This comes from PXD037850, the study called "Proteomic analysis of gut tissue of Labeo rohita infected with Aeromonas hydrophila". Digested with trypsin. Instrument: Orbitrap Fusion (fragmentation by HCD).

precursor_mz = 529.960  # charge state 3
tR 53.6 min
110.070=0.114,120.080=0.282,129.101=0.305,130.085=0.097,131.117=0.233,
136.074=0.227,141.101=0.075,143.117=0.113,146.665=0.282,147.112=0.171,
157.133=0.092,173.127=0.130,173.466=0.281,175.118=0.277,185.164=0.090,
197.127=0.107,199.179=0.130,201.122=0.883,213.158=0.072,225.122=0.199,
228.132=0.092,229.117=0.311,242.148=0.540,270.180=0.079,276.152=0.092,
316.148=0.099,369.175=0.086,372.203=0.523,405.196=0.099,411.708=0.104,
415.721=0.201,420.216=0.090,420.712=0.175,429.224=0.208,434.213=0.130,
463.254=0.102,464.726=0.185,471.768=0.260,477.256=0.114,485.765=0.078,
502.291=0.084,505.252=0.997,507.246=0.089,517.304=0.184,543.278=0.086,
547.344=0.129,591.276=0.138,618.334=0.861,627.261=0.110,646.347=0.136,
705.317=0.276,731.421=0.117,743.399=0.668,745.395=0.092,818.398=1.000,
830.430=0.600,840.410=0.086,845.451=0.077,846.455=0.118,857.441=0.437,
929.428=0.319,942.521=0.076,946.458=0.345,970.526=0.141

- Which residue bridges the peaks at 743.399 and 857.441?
  The gap comes to 114.042. The residue that fits is asparagine (N), residue mass 114.043.

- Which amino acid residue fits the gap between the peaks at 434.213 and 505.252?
  For a gap of 71.039, the match is alanine (A), with residue mass 71.037.

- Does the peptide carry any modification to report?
  No.

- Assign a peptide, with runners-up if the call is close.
  KREELSNILAQMR
Estimated confidence: confident

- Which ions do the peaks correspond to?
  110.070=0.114 none,120.080=0.282 none,129.101=0.305 none,130.085=0.097 none,131.117=0.233 none,
136.074=0.227 none,141.101=0.075 none,143.117=0.113 none,146.665=0.282 none,147.112=0.171 none,
157.133=0.092 none,173.127=0.130 none,173.466=0.281 none,175.118=0.277 y1+,185.164=0.090 none,
197.127=0.107 none,199.179=0.130 none,201.122=0.883 none,213.158=0.072 none,225.122=0.199 none,
228.132=0.092 none,229.117=0.311 none,242.148=0.540 none,270.180=0.079 none,276.152=0.092 none,
316.148=0.099 none,369.175=0.086 none,372.203=0.523 b6++,405.196=0.099 none,411.708=0.104 none,
415.721=0.201 none,420.216=0.090 b7-H2O++,420.712=0.175 b7-NH3++,429.224=0.208 b7++,434.213=0.130 y3+,
463.254=0.102 none,464.726=0.185 none,471.768=0.260 none,477.256=0.114 b8-NH3++,485.765=0.078 b8++,
502.291=0.084 none,505.252=0.997 y4+,507.246=0.089 none,517.304=0.184 none,543.278=0.086 none,
547.344=0.129 none,591.276=0.138 none,618.334=0.861 y5+,627.261=0.110 none,646.347=0.136 none,
705.317=0.276 none,731.421=0.117 y6+,743.399=0.668 b6+,745.395=0.092 none,818.398=1.000 none,
830.430=0.600 none,840.410=0.086 b7-NH3+,845.451=0.077 none,846.455=0.118 none,857.441=0.437 b7+,
929.428=0.319 none,942.521=0.076 none,946.458=0.345 none,970.526=0.141 b8+

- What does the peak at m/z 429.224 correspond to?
  Ion: b7++. m/z: 429.224. Corresponds to the first 7 residues (KREELSN), charge 2+.

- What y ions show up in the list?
  y1, y3, y4, y5 and y6.